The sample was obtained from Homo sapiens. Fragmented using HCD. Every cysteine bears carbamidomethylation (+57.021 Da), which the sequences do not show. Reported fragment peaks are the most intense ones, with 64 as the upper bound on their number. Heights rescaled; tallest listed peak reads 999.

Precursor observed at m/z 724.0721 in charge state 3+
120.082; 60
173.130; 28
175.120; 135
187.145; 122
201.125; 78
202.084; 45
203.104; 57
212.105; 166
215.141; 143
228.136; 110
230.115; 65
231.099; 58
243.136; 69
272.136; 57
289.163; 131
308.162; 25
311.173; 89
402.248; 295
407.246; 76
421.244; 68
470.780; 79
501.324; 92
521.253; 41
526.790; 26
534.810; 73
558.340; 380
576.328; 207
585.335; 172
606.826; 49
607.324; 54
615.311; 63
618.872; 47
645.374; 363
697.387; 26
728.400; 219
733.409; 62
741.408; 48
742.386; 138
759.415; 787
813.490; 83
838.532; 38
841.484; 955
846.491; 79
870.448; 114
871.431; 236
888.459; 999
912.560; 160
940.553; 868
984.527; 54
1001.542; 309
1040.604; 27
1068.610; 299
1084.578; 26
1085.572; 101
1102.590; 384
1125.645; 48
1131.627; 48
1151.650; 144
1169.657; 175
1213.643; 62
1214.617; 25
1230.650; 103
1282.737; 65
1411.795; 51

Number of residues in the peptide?
It has 19 residues.

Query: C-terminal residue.
Arginine, written R.

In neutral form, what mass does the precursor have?
Evaluating 3 × (m/z − 1.00728) gives 2169.194 Da.

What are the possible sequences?
TELRDLLVQTLENSGVLNR
Assignment confidence: 0.99

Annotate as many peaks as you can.
y(1) 175.120; int. TL-CO 187.145; int. NS 202.084; a(2) 203.104; int. QT-H2O 212.105; int. TL 215.141; int. VQ 228.136; int. QT 230.115; b(2) 231.099; int. EL 243.136; y(2)-NH3 272.136; y(2) 289.163; b(5)++ 308.162; y(3) 402.248; b(7)++ 421.244; b(8)++ 470.780; b(9)++ 534.810; y(5) 558.340; b(10)-H2O++ 576.328; b(10)++ 585.335; y(11)-H2O++ 606.826; y(11)-H2O++ 13C 607.324; b(5) 615.311; y(6) 645.374; b(12)-H2O++ 697.387; b(6) 728.400; y(7)-H2O 741.408; y(7)-NH3 742.386; y(7) 759.415; a(7) 813.490; b(7) 841.484; y(8)-H2O 870.448; y(8)-NH3 871.431; y(8) 888.459; a(8) 912.560; b(8) 940.553; y(9)-NH3 984.527; y(9) 1001.542; b(9) 1068.610; y(10)-H2O 1084.578; y(10)-NH3 1085.572; y(10) 1102.590; b(10)-H2O 1151.650; b(10) 1169.657; y(11) 1230.650; b(11) 1282.737; b(12) 1411.795

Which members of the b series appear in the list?
b2, b5, b6, b7, b8, b9, b10, b11 and b12.

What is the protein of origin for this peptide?
Centrosomal protein 43 (CEP43, O95684), residues 14 to 32.